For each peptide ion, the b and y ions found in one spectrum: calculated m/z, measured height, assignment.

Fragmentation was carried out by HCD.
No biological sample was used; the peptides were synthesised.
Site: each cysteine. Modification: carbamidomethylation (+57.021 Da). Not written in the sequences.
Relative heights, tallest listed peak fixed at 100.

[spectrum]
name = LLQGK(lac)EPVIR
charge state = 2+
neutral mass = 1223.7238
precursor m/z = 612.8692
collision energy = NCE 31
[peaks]
(175.119,19) <y1> | (227.175,26) <b2> | (288.203,4) <y2>
(307.187,1) <y5++> | (355.234,10) <b3> | (387.271,1) <y3>
(407.245,4) <y6++> | (412.255,1) <b4> | (469.271,1) <b8++>
(484.324,52) <y4> | (499.785,8) <y8++> | (556.327,5) <y9++>
(612.372,100) <b5> | (613.367,73) <y5> | (813.483,10) <y6>
(870.504,65) <y7> | (937.535,1) <b8> | (998.563,44) <y8>
(1111.647,3) <y9>

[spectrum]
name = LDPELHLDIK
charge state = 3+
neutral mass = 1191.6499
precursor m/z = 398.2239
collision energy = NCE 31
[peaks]
(147.113,92) <y1> | (229.118,52) <b2> | (244.658,2) <y4++>
(260.197,100) <y2> | (313.187,13) <y5++> | (326.171,5) <b3>
(353.182,43) <b6++> | (375.224,18) <y3> | (409.724,3) <b7++>
(434.250,3) <y7++> | (467.237,1) <b8++> | (482.777,77) <y8++>
(488.308,14) <y4> | (540.290,9) <y9++> | (568.298,1) <b5>
(625.367,27) <y5> | (705.357,79) <b6> | (738.451,36) <y6>
(818.441,11) <b7> | (867.493,17) <y7> | (933.468,3) <b8>

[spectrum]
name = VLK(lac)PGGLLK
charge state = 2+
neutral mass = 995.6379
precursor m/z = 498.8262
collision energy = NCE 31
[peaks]
(147.113,22) <y1> | (213.160,12) <b2> | (244.166,1) <y5++>
(260.197,6) <y2> | (292.692,2) <y6++> | (373.281,3) <y3>
(392.750,20) <y7++> | (413.276,19) <b3> | (430.302,1) <y4>
(449.292,6) <y8++> | (487.324,6) <y5> | (584.377,100) <y6>
(624.372,1) <b6> | (737.456,1) <b7> | (784.493,29) <y7>
(850.540,1) <b8> | (897.577,8) <y8>

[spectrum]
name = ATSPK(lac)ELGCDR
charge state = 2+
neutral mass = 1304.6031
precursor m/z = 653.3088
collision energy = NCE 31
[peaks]
(173.092,25) <b2> | (175.119,100) <y1> | (260.124,1) <b3>
(279.150,1) <b5++> | (290.146,10) <y2> | (310.645,1) <y5++>
(357.177,1) <b4> | (507.198,8) <y4> | (557.293,3) <b5>
(567.266,3) <y9++> | (686.336,1) <b6> | (799.420,2) <b7>
(1133.526,1) <y9>

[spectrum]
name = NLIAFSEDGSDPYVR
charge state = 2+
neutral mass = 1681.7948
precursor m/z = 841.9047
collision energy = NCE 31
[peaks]
(175.119,23) <y1> | (228.134,82) <b2> | (274.187,2) <y2>
(341.218,47) <b3> | (412.255,14) <b4> | (519.230,2) <y9++>
(534.303,100) <y4> | (559.324,5) <b5> | (636.281,1) <y11++>
(646.356,1) <b6> | (649.330,6) <y5> | (736.362,1) <y6>
(793.384,18) <y7> | (908.411,13) <y8> | (947.447,1) <b9>
(1037.453,10) <y9> | (1124.485,24) <y10> | (1149.506,1) <b11>
(1271.554,18) <y11> | (1342.591,28) <y12> | (1455.675,5) <y13>

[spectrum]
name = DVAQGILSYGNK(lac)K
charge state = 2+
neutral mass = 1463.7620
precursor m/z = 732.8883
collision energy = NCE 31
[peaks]
(147.113,100) <y1> | (215.103,89) <b2> | (286.140,36) <b3>
(347.229,26) <y2> | (414.198,16) <b4> | (441.240,14) <y7++>
(461.272,21) <y3> | (471.220,29) <b5> | (497.782,5) <y8++>
(518.293,37) <y4> | (584.304,24) <b6> | (590.322,2) <y10++>
(675.375,2) <y12++> | (681.357,26) <y5> | (768.389,47) <y6>
(881.473,57) <y7> | (994.557,2) <y8> | (1004.505,9) <b10>
(1051.578,35) <y9> | (1118.548,5) <b11> | (1179.637,5) <y10>

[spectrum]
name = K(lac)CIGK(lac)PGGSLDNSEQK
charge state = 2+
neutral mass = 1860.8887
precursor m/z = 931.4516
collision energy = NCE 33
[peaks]
(147.113,4) <y1> | (275.171,4) <y2> | (491.246,3) <y4>
(531.260,19) <b4> | (605.289,14) <y5> | (720.316,6) <y6>
(833.400,3) <y7> | (885.450,3) <b7> | (920.432,3) <y8>
(977.453,5) <y9> | (1034.475,8) <y10> | (1131.528,100) <y11>
(1388.665,9) <y13> | (1501.749,6) <y14>